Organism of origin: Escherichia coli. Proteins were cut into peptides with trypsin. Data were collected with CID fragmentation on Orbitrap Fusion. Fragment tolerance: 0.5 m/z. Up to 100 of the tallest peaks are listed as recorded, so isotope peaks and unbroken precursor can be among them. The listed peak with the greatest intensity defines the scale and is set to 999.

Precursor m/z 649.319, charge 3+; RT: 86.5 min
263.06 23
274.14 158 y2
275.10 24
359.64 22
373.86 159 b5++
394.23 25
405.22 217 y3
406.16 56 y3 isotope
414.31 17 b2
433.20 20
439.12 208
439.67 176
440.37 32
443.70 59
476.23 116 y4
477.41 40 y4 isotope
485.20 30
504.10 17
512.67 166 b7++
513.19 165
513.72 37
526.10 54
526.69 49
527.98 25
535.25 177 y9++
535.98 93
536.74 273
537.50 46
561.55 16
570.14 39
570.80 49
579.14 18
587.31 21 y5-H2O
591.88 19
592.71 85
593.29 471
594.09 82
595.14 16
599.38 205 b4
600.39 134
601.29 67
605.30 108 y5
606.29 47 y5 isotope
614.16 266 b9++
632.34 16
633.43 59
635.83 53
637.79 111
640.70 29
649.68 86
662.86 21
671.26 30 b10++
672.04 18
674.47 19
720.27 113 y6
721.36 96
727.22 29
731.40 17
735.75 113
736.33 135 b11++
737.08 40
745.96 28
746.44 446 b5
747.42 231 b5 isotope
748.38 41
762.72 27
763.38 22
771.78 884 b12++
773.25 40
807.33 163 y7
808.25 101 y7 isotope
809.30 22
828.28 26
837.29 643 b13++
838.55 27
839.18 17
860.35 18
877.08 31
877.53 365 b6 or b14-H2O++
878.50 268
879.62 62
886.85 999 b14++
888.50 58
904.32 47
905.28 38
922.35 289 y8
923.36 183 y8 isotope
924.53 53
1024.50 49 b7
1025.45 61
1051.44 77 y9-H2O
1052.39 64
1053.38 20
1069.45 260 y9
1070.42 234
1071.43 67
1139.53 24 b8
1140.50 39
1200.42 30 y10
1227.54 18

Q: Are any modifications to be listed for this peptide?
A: Yes, the peptide bears a TMT 6/10/11-plex tag on the N-terminus.

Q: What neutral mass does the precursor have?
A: 1944.935 Da, found by subtracting 1.00728 from the m/z and multiplying the difference by 3.

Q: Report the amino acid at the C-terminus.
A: Arginine [R].

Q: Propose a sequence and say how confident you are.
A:
#1 [TMT6plex]-ALANFMFDSDEAMVR | 99%